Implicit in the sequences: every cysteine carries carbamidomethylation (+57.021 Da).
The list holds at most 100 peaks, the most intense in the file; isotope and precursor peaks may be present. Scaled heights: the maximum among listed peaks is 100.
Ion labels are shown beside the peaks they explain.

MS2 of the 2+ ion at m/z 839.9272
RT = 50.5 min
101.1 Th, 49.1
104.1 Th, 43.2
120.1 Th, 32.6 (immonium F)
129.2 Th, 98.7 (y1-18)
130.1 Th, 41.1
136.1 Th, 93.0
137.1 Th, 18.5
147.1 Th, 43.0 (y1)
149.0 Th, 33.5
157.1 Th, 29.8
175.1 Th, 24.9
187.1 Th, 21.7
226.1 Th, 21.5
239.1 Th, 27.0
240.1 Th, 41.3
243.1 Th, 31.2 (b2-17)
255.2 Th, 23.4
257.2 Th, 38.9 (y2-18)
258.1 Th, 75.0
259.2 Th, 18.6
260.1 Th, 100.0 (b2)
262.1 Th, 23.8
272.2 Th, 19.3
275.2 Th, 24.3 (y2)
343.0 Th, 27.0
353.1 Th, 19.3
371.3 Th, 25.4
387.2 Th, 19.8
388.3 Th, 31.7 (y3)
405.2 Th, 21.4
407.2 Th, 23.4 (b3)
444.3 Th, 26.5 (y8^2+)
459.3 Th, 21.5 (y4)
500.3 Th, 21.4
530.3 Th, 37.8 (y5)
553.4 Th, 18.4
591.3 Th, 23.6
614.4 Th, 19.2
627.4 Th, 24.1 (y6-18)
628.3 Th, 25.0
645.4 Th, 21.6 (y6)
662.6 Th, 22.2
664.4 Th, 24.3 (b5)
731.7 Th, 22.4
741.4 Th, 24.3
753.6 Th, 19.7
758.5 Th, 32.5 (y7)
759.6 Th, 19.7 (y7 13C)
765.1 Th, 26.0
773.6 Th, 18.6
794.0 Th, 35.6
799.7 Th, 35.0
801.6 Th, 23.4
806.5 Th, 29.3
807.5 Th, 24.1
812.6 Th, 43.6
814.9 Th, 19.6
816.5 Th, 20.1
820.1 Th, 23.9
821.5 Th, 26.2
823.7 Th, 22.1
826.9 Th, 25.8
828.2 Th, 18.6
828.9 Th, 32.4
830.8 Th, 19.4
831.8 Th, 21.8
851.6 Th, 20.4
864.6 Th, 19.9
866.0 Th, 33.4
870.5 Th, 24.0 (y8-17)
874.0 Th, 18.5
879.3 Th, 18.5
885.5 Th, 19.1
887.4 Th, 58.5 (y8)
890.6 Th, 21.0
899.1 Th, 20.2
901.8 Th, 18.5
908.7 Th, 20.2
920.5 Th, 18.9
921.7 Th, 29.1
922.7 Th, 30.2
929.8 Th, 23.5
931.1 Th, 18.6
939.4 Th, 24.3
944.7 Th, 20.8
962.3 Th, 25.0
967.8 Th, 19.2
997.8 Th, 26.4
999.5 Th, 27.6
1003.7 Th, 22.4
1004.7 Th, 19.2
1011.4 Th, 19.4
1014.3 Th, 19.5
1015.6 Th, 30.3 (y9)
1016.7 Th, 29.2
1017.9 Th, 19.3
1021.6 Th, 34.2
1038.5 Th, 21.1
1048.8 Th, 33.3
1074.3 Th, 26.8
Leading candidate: MQFEQKEIDAALQK
Conf.: confident
Mods: none; Elemental formula: C73H119N19O24S; Error: +0.1 ppm; Share of listed intensity explained: 26%; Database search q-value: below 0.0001; Species: Mus musculus; Observed mass: 1677.840 Da; Order taken from the database: M1-Q2, E4-Q5

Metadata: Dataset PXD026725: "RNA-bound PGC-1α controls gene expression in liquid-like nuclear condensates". Origin (species): Mus musculus. The study asks how the C-terminal domain of the transcriptional coactivator PGC-1α binds RNA and assembles protein complexes in muscle cells. Recombinant His-tagged PGC-1α CTD was used to pull down interacting proteins from C2C12 myotube nuclear extracts, with or without RNase treatment, against no-bait controls; TMT proteomics was also performed. Cleavage enzyme: trypsin. Fragments were measured at unit resolution, so match them within 0.5 m/z.